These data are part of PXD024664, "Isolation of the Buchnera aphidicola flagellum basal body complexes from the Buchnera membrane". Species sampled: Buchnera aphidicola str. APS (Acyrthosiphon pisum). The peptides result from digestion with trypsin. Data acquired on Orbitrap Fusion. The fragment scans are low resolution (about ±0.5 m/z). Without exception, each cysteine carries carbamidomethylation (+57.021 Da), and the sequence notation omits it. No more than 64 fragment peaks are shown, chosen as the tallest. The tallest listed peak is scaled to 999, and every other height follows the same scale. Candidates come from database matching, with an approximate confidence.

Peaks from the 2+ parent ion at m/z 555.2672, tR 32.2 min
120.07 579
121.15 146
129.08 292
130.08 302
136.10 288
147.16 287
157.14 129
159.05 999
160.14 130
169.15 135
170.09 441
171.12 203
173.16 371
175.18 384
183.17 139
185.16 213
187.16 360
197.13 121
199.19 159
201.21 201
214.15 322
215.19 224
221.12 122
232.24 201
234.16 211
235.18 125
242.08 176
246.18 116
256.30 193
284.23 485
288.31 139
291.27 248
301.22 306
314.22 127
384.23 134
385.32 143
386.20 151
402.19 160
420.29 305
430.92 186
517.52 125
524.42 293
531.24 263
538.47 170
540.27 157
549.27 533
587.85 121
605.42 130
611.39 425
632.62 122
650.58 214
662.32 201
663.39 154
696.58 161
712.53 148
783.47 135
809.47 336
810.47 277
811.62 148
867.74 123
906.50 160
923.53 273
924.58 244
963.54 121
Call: WNFIEEGSK (99%)
Elemental formula: C51H72N12O16 | Calculated mass: 1108.5189 Da | Explained intensity: 27% | Backbone bonds with an ion: 8 of 8 | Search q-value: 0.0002 | From protein: Transketolase (tkt, P57195) | Protein positions: 294-302
Interpreted peaks: 120.07 (Imm-F), 147.16 (y(1)), 234.16 (y(2)), 284.23 (b(2)-NH3), 291.27 (y(3)), 301.22 (b(2)), 420.29 (y(4)), 549.27 (y(5)), 662.32 (y(6)), 809.47 (y(7)), 906.50 (y(8)-NH3), 923.53 (y(8)), 963.54 (b(8))